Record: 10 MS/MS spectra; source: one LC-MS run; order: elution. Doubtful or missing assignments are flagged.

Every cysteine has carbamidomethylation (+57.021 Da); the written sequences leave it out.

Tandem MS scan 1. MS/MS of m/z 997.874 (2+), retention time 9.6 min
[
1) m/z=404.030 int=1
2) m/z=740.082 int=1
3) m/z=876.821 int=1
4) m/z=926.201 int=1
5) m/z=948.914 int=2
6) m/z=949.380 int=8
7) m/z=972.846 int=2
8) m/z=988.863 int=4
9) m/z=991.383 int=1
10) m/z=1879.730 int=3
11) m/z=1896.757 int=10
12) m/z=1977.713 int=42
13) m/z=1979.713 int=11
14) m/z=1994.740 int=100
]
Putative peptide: QNGSNDSDRYS[Phospho]DNEEGK
Match confidence: 25%
Not ruled out: QNGSNDS[Phospho]DRYSDNEEGK (confidence 20%); QNGS[Phospho]NDSDRYSDNEEGK (confidence 10%); QNGSNDSDRY[Phospho]SDNEEGK (confidence 5%)
The fragments leave the site open.
Ions assigned (first sequence):
  876.821 y15++
  988.863 p-H2O++
  1994.740 p

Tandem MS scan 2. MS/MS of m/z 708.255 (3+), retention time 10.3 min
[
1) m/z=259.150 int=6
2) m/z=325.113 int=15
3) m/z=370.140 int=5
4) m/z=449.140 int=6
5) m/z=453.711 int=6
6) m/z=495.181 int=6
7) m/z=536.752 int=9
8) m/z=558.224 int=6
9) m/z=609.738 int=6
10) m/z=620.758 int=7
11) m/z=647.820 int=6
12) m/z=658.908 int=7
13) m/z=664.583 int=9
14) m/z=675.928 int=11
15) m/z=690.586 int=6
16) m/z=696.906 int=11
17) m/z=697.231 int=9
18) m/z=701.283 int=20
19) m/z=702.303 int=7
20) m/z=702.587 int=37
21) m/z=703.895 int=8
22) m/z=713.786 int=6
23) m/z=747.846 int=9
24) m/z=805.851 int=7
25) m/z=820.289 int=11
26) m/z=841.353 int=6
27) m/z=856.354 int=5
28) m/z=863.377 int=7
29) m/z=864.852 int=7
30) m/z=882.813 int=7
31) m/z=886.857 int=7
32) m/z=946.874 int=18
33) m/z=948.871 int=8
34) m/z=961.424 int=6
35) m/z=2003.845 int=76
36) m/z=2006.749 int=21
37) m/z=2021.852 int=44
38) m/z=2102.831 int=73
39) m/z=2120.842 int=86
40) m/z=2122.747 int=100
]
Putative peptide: [Gln->pyro-Glu]-QNGSNDSDRYSDNEEDS[Phospho]K
Match confidence: 35%
Not ruled out: [Gln->pyro-Glu]-QNGSNDSDRYS[Phospho]DNEEDSK (confidence 15%); [Gln->pyro-Glu]-QNGSNDS[Phospho]DRYSDNEEDSK (confidence 5%)
The fragments leave the site open.
Ions assigned (first sequence):
  370.140 b4
  702.587 p-NH3+++
  713.786 y12-H3PO4++
  820.289 y13++
  2122.747 p

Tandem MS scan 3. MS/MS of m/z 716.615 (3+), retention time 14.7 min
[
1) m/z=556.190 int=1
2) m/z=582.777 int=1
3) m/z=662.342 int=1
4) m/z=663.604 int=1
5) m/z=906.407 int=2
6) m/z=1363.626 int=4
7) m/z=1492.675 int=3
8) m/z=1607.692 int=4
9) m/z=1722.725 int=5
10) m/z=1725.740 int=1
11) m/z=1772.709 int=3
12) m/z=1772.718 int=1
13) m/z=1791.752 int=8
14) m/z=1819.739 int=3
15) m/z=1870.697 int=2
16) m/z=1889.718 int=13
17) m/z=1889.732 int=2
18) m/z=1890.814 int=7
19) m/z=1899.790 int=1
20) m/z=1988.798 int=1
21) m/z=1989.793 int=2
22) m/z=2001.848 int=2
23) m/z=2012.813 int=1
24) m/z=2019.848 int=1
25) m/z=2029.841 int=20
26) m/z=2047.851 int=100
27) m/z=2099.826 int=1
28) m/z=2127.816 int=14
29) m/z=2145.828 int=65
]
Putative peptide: EVS[Phospho]DDETEEKEDKEEEK
Match confidence: 45%
Not ruled out: EVSDDET[Phospho]EEKEDKEEEK (confidence 15%)
The fragments leave the site open.
Ions assigned (first sequence):
  662.342 y5
  906.407 y7

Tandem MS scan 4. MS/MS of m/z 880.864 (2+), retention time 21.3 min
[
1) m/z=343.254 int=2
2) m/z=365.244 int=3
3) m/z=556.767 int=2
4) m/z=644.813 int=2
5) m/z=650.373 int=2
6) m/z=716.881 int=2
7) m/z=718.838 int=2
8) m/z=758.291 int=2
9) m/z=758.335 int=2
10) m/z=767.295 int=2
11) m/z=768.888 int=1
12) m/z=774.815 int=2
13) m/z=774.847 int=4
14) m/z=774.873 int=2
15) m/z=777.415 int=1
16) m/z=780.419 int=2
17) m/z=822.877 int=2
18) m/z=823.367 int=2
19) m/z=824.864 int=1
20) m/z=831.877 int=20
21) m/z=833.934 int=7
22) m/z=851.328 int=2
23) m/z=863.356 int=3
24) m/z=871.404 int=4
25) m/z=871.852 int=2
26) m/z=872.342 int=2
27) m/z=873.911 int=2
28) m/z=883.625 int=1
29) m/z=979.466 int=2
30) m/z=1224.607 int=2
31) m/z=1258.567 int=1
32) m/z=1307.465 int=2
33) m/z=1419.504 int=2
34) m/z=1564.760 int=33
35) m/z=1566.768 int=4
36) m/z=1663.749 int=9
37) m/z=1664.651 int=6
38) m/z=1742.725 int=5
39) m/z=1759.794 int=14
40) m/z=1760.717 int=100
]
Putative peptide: NIVQHT[Phospho]TDS[Phospho]SLEEK
Match confidence: 15%
Not ruled out: NIVQHT[Phospho]TDSS[Phospho]LEEK (confidence 10%); NIVQHTT[Phospho]DSS[Phospho]LEEK (confidence 10%); NIVQHTT[Phospho]DS[Phospho]SLEEK (confidence 10%)
The fragments leave the site open.
Ions assigned (first sequence):
  758.291 y12-H2O++
  767.295 y12++
  774.847 y13-H3PO4++
  831.877 p-H3PO4++
  871.852 p-H2O++
  872.342 p-NH3++
  1258.567 b11-H3PO4
  1760.717 p

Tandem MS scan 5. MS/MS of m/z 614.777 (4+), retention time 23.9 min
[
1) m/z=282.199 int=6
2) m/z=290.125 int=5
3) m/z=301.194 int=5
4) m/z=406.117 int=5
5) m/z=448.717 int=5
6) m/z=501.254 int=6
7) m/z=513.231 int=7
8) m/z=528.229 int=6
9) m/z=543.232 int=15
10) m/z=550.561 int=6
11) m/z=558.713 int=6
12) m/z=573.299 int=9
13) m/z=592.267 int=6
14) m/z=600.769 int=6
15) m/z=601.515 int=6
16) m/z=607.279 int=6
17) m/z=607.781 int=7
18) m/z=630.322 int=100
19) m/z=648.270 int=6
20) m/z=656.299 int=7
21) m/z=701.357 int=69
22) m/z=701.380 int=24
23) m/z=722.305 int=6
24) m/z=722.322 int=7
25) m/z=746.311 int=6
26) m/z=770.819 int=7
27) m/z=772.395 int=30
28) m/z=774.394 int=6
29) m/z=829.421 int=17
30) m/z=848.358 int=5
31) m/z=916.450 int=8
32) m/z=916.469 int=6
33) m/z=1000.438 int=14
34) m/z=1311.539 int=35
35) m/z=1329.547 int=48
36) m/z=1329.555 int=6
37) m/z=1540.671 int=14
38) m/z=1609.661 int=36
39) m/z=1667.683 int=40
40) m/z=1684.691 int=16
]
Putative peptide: S[Phospho]HTSEGAHLDITPNSGAAGNSAGPK
Match confidence: 65%
Not ruled out: SHTS[Phospho]EGAHLDITPNSGAAGNSAGPK (confidence 10%); SHT[Phospho]SEGAHLDITPNSGAAGNSAGPK (confidence 10%)
The fragments leave the site open.
Ions assigned (first sequence):
  406.117 b3
  543.232 b15+++
  573.299 y6
  630.322 y7
  701.357 y8
  770.819 b14++
  772.395 y9
  829.421 y10
  916.450 y11
  1311.539 b12-H2O
  1329.547 b12
  1609.661 b15-H2O
  1667.683 b16-NH3
  1684.691 b16

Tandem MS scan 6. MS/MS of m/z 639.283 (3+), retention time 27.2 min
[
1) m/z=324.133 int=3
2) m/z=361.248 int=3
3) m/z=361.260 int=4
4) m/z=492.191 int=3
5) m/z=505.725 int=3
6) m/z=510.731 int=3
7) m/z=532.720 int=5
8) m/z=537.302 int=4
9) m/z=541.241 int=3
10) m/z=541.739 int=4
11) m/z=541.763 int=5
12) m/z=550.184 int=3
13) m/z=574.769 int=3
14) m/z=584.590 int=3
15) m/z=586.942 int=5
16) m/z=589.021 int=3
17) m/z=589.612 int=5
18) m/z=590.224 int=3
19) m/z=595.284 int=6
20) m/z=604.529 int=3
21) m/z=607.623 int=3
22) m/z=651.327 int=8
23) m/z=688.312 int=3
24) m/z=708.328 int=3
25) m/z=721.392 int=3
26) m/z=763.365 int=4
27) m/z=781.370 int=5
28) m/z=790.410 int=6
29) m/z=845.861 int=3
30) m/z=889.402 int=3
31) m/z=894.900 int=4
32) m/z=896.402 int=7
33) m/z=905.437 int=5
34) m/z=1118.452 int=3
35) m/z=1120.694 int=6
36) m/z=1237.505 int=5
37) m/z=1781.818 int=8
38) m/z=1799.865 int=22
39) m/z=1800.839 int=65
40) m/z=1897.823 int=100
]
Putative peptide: QPSKLDEDDS[Phospho]CSLLTK
Match confidence: 85%
Theoretical neutral mass: 1914.8282 Da; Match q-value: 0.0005
Ions assigned:
  361.248 y3
  505.725 b9-H2O++
  510.731 y9-H3PO4++
  537.302 b5-NH3
  721.392 y6
  781.370 b7-NH3
  790.410 y7-H3PO4
  845.861 y14++
  896.402 b8-NH3
  905.437 y8-H3PO4
  1118.452 y9

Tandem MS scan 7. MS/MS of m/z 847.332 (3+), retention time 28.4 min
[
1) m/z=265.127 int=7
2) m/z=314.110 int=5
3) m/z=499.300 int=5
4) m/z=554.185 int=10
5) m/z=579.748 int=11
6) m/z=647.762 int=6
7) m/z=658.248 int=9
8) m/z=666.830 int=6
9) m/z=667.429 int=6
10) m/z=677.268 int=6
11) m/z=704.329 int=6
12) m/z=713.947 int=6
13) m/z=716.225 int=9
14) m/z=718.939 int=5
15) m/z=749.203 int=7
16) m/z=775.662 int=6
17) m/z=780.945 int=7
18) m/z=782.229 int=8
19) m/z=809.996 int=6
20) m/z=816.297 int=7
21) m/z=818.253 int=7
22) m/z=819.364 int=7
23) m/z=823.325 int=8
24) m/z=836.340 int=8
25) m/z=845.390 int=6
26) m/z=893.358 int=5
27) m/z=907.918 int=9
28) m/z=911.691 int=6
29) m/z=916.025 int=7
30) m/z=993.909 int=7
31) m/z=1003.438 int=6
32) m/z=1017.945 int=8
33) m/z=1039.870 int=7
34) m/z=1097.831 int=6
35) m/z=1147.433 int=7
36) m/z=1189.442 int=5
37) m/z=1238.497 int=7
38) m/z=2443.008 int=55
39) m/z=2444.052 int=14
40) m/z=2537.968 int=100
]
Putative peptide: S[Phospho]ISADSFDQRDPGT[Phospho]PNDDSDIK
Match confidence: 25%
Not ruled out: SIS[Phospho]ADSFDQRDPGT[Phospho]PNDDSDIK (confidence 20%); S[Phospho]ISADSFDQRDPGTPNDDS[Phospho]DIK (confidence 5%); SIS[Phospho]ADSFDQRDPGTPNDDS[Phospho]DIK (confidence 5%)
The fragments leave the site open.
Ions assigned (first sequence):
  554.185 b5
  677.268 y12++
  993.909 y17++
  1039.870 b18++
  1238.497 y11

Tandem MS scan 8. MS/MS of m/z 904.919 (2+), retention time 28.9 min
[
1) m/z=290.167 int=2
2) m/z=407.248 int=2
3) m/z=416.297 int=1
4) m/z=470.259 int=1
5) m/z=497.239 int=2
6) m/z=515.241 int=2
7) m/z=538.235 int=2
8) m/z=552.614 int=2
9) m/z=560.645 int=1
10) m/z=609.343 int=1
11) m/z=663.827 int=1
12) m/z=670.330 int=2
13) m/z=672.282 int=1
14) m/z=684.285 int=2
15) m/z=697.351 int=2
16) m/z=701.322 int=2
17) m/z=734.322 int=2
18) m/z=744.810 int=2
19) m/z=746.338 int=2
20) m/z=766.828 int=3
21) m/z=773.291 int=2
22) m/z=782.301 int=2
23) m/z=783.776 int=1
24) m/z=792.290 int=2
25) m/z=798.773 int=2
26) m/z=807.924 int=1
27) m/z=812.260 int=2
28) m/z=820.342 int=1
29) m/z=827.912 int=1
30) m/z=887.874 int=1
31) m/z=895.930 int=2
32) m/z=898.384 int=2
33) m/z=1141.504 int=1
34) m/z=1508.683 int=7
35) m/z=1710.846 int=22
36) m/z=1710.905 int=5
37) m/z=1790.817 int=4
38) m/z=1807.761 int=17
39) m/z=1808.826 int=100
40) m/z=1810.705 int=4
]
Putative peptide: SLGEQDQMT[Phospho]LRPPEK
Match confidence: 50%
Not ruled out: S[Phospho]LGEQDQMTLRPPEK (confidence 10%)
The fragments leave the site open.
Ions assigned (first sequence):
  470.259 y4
  497.239 b5-H2O
  515.241 b5
  609.343 y5-NH3
  1808.826 p

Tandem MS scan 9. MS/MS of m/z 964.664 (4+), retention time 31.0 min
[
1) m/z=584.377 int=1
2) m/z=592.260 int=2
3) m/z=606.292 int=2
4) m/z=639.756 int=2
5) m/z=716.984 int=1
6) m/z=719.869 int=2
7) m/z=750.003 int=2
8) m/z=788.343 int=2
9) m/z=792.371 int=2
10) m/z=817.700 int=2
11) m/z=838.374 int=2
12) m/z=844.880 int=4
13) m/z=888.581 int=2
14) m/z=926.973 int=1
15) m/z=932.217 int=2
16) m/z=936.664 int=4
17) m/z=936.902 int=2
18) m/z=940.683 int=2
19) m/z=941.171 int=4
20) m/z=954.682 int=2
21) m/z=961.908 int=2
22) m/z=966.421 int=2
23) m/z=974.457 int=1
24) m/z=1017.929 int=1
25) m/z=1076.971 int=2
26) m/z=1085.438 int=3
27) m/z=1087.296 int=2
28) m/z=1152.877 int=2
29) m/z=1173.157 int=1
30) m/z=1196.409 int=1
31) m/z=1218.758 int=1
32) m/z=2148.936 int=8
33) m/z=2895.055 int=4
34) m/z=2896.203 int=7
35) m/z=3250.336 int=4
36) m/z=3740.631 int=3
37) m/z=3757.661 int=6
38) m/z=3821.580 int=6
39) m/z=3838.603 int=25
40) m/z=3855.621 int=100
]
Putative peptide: QISYNYS[Phospho]DLDQSNVTEETPEGEEHHPVADTENK
Match confidence: 25%
Not ruled out: QISYNYSDLDQS[Phospho]NVTEETPEGEEHHPVADTENK (confidence 15%); QISYNYSDLDQSNVTEET[Phospho]PEGEEHHPVADTENK (confidence 5%); QISYNY[Phospho]SDLDQSNVTEETPEGEEHHPVADTENK (confidence 5%)
The fragments leave the site open.
Ions assigned (first sequence):
  606.292 b5
  716.984 y19+++
  750.003 y20+++
  838.374 b7-H3PO4
  844.880 y15++
  2148.936 y19
  3250.336 b28
  3855.621 p

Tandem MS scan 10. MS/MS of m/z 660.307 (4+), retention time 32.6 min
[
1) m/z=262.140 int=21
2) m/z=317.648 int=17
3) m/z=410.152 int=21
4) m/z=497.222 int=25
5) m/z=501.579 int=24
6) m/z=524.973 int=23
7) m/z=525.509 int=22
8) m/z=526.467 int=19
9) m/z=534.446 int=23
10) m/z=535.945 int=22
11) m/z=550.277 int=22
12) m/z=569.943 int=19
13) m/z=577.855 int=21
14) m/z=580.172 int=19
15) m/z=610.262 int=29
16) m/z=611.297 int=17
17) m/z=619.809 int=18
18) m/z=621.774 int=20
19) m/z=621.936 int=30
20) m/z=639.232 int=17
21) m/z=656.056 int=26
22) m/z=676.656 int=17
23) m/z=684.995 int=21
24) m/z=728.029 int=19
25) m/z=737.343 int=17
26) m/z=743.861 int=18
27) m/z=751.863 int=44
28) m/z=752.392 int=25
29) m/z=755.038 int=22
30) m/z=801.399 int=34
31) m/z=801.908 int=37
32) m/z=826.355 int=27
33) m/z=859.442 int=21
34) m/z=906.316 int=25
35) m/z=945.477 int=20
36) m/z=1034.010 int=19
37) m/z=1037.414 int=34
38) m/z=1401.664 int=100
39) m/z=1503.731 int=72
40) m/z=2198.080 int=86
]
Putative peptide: TTGT[Phospho]PPDSSLVTYELHSRPEQDK
Match confidence: 50%
Not ruled out: TTGTPPDS[Phospho]SLVTYELHSRPEQDK (confidence 15%); T[Phospho]TGTPPDSSLVTYELHSRPEQDK (confidence 10%); TT[Phospho]GTPPDSSLVTYELHSRPEQDK (confidence 10%)
The fragments leave the site open.
Ions assigned (first sequence):
  262.140 y2
  501.579 y12+++
  611.297 y10-NH3++
  619.809 y10++
  656.056 p-NH3++++
  751.863 y12++
  801.399 y13++
  801.908 y13++ 13C
  826.355 b9-H3PO4
  906.316 b9-H2O
  1037.414 b10
  1401.664 y11
  2198.080 y19

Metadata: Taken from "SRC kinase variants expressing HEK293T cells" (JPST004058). Species sampled: Homo sapiens. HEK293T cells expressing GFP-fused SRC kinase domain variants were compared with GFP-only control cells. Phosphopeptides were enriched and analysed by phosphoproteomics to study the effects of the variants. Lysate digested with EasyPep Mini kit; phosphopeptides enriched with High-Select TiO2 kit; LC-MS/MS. Sample conditions: strain: HEK293T; material: cell lysate; extract: TiO2 phosphopeptide enrichment; genotype: GFP only (control). The peptides result from digestion with trypsin.